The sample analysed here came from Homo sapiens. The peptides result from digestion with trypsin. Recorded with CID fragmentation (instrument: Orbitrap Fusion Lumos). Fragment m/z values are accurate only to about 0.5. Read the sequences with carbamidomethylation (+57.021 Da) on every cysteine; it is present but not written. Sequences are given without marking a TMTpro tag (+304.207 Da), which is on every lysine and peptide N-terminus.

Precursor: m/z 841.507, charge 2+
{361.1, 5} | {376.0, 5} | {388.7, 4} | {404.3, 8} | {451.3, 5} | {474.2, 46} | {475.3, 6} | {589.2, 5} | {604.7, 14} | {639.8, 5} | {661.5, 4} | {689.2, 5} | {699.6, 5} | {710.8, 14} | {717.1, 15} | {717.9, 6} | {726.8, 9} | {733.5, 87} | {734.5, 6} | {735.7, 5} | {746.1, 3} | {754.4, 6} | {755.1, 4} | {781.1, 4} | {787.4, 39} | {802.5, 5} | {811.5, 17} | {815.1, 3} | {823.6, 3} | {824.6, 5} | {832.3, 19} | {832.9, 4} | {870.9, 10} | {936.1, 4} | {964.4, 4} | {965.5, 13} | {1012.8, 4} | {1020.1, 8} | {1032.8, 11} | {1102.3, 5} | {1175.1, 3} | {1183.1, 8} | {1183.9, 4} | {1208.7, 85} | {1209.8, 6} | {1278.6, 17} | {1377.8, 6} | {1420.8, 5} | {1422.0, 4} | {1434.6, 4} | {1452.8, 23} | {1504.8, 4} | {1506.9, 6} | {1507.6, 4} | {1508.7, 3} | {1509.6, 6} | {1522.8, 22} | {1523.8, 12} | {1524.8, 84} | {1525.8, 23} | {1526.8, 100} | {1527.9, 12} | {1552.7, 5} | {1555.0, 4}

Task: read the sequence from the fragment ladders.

At charge 2+, a precursor m/z of 841.507 gives a neutral mass of 1680.999 Da.

y ions read from the C-terminal end; the starting point is water plus a proton (19.018):
y ion 361.1: +342.1 = possibly R + W
y ion 474.2: +113.1 = L/I
y ion 589.2: +115.0 = D
y ion 717.1: +127.9 = Q
y ion 1278.6: +561.5 = possibly E + K(+304.21)
Remainder from the last y ion to MH+: 403.4 = V with the terminal +304.21

From a start of one proton (1.007), the b ions read from the N-terminal end:
b1 404.3: +403.3 = V with the terminal +304.21
b3 965.5: +561.2 = possibly E + K(+304.21)
b5 1208.7: +243.2 = possibly D + Q, or E + N, or G + W, or R + S
b7 1420.8: +212.1 = possibly D + P, or L/I + V
b8 1507.6: +86.8 = S
Step from the final b ion to the whole peptide (MH+ - H2O): 156.4 = R

The complement of y 361.1 lies 98.9 from b 1420.8: V

Sequence with mass gaps: V[561.2 Da]QDLVSR. Leu and Ile weigh the same, so both are written L.

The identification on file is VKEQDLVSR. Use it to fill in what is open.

561.2: K(tmtpro)E, 561.345 by calculation
Calculated mass 1681.002 Da; observed 1680.999 Da.

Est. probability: 99%
Annotation: {"y3": 361.1, "y4": 474.2, "y5": 589.2, "y6": 717.1, "y8": 1278.6, "y8^2": 639.8, "b1": 404.3, "b3": 965.5, "b5": 1208.7, "b5^2": 604.7, "b7": 1420.8, "b7^2": 710.8, "b8": 1507.6, "precursor-H2O^2": 832.3, "y4 M+1": 475.3, "b5 M+1": 1209.8, "b7 M+1": 1422.0, "b8 M+1": 1508.7}